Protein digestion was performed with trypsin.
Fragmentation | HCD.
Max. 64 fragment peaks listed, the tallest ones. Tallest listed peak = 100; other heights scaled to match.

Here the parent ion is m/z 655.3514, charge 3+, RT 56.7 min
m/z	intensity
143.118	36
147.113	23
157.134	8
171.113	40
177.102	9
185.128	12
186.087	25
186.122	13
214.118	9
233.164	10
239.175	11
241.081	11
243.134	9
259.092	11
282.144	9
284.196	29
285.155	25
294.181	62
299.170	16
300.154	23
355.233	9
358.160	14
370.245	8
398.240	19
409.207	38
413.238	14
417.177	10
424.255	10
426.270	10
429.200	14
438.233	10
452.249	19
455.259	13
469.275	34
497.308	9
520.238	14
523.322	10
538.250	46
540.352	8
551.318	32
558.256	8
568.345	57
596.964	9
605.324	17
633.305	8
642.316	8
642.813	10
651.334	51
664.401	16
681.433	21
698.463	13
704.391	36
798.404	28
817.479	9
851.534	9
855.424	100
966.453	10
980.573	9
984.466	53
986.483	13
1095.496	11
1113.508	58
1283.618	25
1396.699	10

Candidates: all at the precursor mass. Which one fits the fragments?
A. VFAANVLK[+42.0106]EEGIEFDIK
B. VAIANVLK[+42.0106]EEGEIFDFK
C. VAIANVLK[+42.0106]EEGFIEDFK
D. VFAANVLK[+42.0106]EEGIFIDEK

VAIANVLK[+42.0106]EEGFIEDFK (C). The number of matched b and y ions is 2 for A, 19 for B, 21 for C and 2 for D.

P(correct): 90%
Matched peaks: 147.113 [y1], 294.181 [y2], 409.207 [y3], 538.250 [y4], 651.334 [y5], 798.404 [y6], 855.424 [y7], 984.466 [y8], 1113.508 [y9], 1283.618 [y10], 642.316 [y10++], 1396.699 [y11], 171.113 [b2], 284.196 [b3], 355.233 [b4], 469.275 [b5], 568.345 [b6], 681.433 [b7], 851.534 [b8], 426.270 [b8++], 980.573 [b9], 520.238 [y4-H2O], 966.453 [y8-H2O], 1095.496 [y9-H2O], 633.305 [y10-H2O++], 452.249 [b5-NH3], 551.318 [b6-NH3], 664.401 [b7-NH3], 143.118 [a2], 540.352 [a6], 157.134 [AI-CO internal], 185.128 [AI internal], 186.087 [AN internal], 186.122 [NV-CO internal], 214.118 [NV internal], 241.081 [EE-H2O internal], 243.134 [IE internal], 259.092 [EE internal], 282.144 [K[+42.0106]E-H2O internal], 285.155 [ANV internal], 299.170 [IAN internal], 300.154 [K[+42.0106]E internal], 358.160 [IED internal], 398.240 [IANV internal], 413.238 [LK[+42.0106]E internal], 429.200 [K[+42.0106]EE internal], 497.308 [NVLK[+42.0106] internal], 642.813 [y10++ isotope]